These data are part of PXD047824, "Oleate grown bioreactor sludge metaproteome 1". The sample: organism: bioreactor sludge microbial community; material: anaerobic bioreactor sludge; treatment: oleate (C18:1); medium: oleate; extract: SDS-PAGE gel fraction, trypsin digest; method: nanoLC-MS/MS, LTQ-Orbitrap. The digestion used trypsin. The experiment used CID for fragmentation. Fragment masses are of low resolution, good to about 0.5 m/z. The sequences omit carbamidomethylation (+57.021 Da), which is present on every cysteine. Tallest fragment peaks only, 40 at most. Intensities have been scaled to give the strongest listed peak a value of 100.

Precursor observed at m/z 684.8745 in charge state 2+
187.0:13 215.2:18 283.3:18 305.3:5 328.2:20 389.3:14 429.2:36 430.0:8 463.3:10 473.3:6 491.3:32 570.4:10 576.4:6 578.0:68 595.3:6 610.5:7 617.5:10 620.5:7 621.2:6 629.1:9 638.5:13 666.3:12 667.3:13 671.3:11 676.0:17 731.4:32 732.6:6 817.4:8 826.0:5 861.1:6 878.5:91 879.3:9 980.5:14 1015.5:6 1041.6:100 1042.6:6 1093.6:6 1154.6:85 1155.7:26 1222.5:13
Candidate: TLLYFNDIIEK, 99%
Modifications: none
Molecular formula: C65H101N13O19
Calculated monoisotopic mass: 1367.7337 Da
Bond coverage: 7 of 10
Assigned peaks: b2 at 215.2, b3 at 328.2, y3 at 389.3, a4 at 463.3, b4-H2O at 473.3, b4 at 491.3, y9(2+) at 578.0, a5 at 610.5, y5 at 617.5, b5-H2O at 620.5, b5 at 638.5, parent-H2O(2+) at 676.0, y6 at 731.4, y6 iso1 at 732.6, y7 at 878.5, b8 at 980.5, y8 at 1041.6, y8 iso1 at 1042.6, b9 at 1093.6, y9 at 1154.6, y9 iso1 at 1155.7